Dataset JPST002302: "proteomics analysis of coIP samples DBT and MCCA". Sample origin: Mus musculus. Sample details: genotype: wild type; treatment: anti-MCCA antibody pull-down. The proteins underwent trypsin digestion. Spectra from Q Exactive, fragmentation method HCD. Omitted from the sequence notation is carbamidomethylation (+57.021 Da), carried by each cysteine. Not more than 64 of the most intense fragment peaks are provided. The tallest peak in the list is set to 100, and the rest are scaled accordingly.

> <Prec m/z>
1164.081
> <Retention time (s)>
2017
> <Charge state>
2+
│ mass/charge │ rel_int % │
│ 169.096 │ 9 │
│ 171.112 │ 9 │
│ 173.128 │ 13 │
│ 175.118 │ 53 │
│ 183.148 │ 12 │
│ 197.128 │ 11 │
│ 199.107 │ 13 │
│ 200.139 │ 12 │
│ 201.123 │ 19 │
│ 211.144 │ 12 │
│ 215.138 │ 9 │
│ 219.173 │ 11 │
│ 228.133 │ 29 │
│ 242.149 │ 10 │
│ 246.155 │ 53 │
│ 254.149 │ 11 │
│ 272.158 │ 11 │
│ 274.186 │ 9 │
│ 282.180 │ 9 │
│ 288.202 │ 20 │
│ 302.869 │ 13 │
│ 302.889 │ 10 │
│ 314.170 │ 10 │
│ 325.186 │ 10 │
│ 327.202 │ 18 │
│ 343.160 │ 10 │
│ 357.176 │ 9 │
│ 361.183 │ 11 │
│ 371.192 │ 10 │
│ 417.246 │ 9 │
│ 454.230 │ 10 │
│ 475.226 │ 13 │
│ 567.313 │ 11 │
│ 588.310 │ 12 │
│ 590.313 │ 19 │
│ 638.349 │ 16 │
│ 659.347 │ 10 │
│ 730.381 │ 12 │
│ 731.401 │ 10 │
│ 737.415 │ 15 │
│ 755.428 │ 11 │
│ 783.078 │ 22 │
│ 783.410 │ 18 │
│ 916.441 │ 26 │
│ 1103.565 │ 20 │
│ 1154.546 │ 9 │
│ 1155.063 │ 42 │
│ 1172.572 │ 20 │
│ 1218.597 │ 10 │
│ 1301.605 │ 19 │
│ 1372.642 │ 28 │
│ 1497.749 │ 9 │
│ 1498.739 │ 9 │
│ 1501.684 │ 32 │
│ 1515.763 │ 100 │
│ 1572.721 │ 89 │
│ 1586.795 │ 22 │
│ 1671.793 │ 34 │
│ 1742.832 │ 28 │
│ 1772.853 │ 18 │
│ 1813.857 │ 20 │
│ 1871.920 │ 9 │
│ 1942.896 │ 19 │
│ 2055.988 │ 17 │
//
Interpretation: (ac)-TKLEAAVAEAEQQGEAALNDAR
Estimated confidence: toss-up
Not ruled out: TK(ac)LEAAVAEAEQQGEAALNDAR (long shot)
The peaks do not settle the modification site.
Observed mass: 2326.147 Da
Interpreted peaks for the first candidate:
  175.118 y1 +R
  246.155 y2 +A
  361.183 y3 +D
  475.226 y4 +N
  588.310 y5 +L
  659.347 y6 +A
  730.381 y7 +A
  916.441 y9 +GE
  1172.572 y11 +QQ
  1301.605 y12 +E
  1372.642 y13 +A
  1501.684 y14 +E
  1572.721 y15 +A
  1671.793 y16 +V
  1742.832 y17 +A
  1813.857 y18 +A
  1942.896 y19 +E
  2055.988 y20 +L
  272.158 b2 +(ac)-TK
  755.428 b7
  1154.546 y11-H2O
  254.149 b2-H2O
  567.313 b5-H2O
  638.349 b6-H2O
  737.415 b7-H2O
  1155.063 precursor-H2O^2
  171.112 internal-AV
  200.139 internal-LN-CO
  228.133 internal-LN
  242.149 internal-AAV
  314.170 internal-LEA
  343.160 internal-LND
  371.192 internal-EAAV